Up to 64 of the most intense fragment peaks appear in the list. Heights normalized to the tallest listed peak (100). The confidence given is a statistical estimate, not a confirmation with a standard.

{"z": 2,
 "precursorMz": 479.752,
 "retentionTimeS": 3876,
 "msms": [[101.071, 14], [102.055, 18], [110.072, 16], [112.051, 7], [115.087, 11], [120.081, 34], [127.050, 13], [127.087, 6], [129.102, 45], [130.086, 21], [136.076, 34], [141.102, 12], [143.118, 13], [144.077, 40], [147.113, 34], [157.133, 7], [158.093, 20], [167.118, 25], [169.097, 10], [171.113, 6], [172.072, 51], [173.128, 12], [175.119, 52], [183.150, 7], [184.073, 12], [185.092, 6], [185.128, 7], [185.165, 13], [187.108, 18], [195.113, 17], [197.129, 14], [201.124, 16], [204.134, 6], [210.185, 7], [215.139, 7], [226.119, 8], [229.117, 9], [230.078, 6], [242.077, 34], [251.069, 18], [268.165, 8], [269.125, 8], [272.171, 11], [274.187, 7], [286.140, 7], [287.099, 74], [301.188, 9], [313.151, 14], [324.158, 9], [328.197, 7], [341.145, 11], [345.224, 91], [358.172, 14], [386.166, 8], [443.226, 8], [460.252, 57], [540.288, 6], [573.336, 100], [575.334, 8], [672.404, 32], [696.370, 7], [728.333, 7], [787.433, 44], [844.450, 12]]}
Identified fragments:
* 143.118 = int. GL-CO
* 144.077 = a(2)
* 158.093 = y(1)-NH3
* 171.113 = int. GL
* 172.072 = b(2)
* 175.119 = y(1)
* 201.124 = int. LD-CO
* 229.117 = int. LD
* 286.140 = int. LDG
* 287.099 = b(3)
* 328.197 = y(3)-NH3
* 345.224 = y(3)
* 358.172 = a(4)
* 386.166 = b(4)
* 443.226 = y(4)-NH3
* 460.252 = y(4)
* 573.336 = y(5)
* 672.404 = y(6)
* 787.433 = y(7)
* 844.450 = y(8)
Best candidate: [Carbamidomethyl]-GGDVLDGLR
Assignment confidence: 90%
Could also be: none close
Modified residues: carbamidomethylation on the N-terminus; Elemental formula: C39H67N13O15; Calculated monoisotopic mass: 957.4880 Da; Bond coverage: 7 of 8; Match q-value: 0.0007; Species: Chlorella vulgaris; Measured neutral mass: 957.489 Da; Order not fixed by the main ion series: G7-L8

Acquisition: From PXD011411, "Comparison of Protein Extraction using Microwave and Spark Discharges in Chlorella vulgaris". organism=Chlorella vulgaris. Pellets bead-homogenised in TRIS/NaCl/TCEP buffer with CHAPS rinse; acetone precipitation, TCEP reduction, iodoacetamide alkylation, trypsin digestion, C18 stage-tip desalting; nano-LC reversed-phase C18 245 min gradient on Q Exactive, DDA Top10 HCD, label-free. Protease used: trypsin. Mass spectrometer: Q Exactive. Fragmentation method: HCD.